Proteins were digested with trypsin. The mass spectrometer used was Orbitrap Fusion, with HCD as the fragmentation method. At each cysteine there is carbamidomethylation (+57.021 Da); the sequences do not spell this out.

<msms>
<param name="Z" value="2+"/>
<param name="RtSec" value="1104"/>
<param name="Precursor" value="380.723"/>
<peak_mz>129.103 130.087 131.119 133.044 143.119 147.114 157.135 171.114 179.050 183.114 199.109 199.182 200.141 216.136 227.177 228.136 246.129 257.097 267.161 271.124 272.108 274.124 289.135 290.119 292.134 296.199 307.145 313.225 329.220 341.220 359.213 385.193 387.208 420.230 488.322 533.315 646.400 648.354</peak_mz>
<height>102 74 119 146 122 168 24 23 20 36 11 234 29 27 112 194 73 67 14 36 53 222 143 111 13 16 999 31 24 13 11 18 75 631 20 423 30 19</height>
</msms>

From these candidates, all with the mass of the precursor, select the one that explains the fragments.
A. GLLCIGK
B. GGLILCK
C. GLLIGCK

The peptide is GGLILCK (B).

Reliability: very high
Explained peaks: y1 at 147.114 | y2 at 307.145 | y3 at 420.230 | y4 at 533.315 | y4²⁺ at 267.161 | y5 at 646.400 | b3 at 228.136 | b4 at 341.220 | y1-H2O at 129.103 | y1-NH3 at 130.087 | y2-H2O at 289.135 | y2-NH3 at 290.119 | a3 at 200.141 | a4 at 313.225 | GL-CO internal at 143.119 | GL internal at 171.114 | LI-CO internal at 199.182 | LI internal at 227.177 | LC-CO internal at 246.129 | LC internal at 274.124 | ILC internal at 387.208 | immonium C(cam) at 133.044